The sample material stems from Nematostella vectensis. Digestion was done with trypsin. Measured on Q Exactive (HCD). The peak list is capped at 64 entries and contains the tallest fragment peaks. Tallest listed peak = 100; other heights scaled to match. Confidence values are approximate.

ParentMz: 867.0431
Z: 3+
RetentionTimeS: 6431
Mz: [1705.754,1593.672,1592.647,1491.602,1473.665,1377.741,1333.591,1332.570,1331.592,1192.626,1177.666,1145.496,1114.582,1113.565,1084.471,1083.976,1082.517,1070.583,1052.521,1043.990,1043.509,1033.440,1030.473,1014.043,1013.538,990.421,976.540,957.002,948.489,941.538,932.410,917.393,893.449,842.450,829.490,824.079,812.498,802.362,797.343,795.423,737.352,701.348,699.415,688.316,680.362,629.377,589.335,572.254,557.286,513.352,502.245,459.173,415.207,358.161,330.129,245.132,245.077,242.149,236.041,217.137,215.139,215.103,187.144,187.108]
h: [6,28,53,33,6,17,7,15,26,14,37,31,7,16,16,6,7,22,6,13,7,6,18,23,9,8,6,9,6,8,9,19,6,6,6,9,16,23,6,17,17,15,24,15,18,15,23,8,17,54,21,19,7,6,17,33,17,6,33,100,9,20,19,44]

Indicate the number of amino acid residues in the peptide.
The peptide has 22 residues.

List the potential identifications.
LMSTTSDGTITC(+57.02)WDLDNWSHMK [0.99]

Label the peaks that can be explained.
217.137 → a2
245.132 → b2
415.207 → y3
502.245 → y4
688.316 → y5
802.362 → y6
917.393 → y7
932.410 → y15++
1030.473 → y8
1033.440 → y17++
1083.976 → y18++
1145.496 → y9
1331.592 → y10
1491.602 → y11
1592.647 → y12
1705.754 → y13